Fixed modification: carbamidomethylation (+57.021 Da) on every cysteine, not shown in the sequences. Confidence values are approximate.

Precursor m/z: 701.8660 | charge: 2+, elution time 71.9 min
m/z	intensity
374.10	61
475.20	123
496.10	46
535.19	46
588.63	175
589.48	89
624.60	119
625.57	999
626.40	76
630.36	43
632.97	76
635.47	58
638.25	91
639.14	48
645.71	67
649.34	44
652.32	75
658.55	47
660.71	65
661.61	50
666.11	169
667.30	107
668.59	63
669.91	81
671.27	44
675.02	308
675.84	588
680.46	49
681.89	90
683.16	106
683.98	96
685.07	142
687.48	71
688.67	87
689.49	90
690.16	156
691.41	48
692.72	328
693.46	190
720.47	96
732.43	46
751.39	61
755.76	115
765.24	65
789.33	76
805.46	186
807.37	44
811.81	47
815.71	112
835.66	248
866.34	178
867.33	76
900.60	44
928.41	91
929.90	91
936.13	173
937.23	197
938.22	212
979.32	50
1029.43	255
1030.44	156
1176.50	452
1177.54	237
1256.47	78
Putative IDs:
1) LLFYDLYGDGVK (99%)
Molecular formula: C68H99N13O19
Calculated mass: 1401.7180 Da
Precursor mass error: -0.4 ppm
Precursor neutral mass: 1401.717 Da
Order not fixed by the main ion series: G8-V11
Matched peaks:
374.10	61	b3
475.20	123	y5
496.10	46	n/a
535.19	46	n/a
588.63	175	n/a
589.48	89	n/a
624.60	119	n/a
625.57	999	n/a
626.40	76	n/a
630.36	43	n/a
632.97	76	n/a
635.47	58	n/a
638.25	91	y6
639.14	48	y6 iso1
645.71	67	n/a
649.34	44	n/a
652.32	75	b5
658.55	47	n/a
660.71	65	n/a
661.61	50	n/a
666.11	169	n/a
667.30	107	n/a
668.59	63	n/a
669.91	81	n/a
671.27	44	n/a
675.02	308	n/a
675.84	588	n/a
680.46	49	n/a
681.89	90	n/a
683.16	106	n/a
683.98	96	n/a
685.07	142	n/a
687.48	71	n/a
688.67	87	n/a
689.49	90	n/a
690.16	156	n/a
691.41	48	n/a
692.72	328	parent-H2O++
693.46	190	n/a
720.47	96	n/a
732.43	46	n/a
751.39	61	y7
755.76	115	n/a
765.24	65	b6
789.33	76	n/a
805.46	186	n/a
807.37	44	n/a
811.81	47	n/a
815.71	112	n/a
835.66	248	n/a
866.34	178	y8
867.33	76	y8 iso1
900.60	44	n/a
928.41	91	b7
929.90	91	n/a
936.13	173	n/a
937.23	197	n/a
938.22	212	n/a
979.32	50	n/a
1029.43	255	y9
1030.44	156	y9 iso1
1176.50	452	y10
1177.54	237	y10 iso1
1256.47	78	b11

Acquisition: Proteins were subjected to digestion with trypsin. Precursor fragmentation: CID. The fragment scans are low resolution (about ±0.5 m/z).